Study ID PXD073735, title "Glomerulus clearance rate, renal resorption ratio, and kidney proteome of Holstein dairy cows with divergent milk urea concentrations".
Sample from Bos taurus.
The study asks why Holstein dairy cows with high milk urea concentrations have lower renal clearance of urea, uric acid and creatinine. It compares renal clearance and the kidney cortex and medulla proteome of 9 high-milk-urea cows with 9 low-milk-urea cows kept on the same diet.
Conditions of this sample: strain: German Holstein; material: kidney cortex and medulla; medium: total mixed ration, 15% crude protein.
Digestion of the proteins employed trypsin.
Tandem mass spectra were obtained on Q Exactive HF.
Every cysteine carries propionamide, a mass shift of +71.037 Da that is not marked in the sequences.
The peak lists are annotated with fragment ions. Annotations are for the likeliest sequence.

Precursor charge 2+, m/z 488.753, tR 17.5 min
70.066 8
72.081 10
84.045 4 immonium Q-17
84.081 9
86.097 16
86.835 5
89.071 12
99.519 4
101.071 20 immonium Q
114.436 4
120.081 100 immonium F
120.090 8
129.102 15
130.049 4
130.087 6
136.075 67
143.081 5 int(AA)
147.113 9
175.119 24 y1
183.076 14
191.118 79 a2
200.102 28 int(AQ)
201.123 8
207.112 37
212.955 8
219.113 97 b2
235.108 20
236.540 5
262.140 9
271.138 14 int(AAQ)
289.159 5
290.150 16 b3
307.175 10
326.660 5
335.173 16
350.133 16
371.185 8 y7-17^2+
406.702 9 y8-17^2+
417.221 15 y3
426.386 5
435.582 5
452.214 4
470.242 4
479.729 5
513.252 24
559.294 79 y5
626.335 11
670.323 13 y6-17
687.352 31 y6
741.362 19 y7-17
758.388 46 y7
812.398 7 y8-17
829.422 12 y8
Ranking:
  FAAQAANQR 99%
Modifications: none
Monoisotopic mass: 975.4886 Da
Share of listed intensity explained: 62%
Cleavages seen: 6 of 8
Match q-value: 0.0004
Residues the ladder does not order: N7-Q8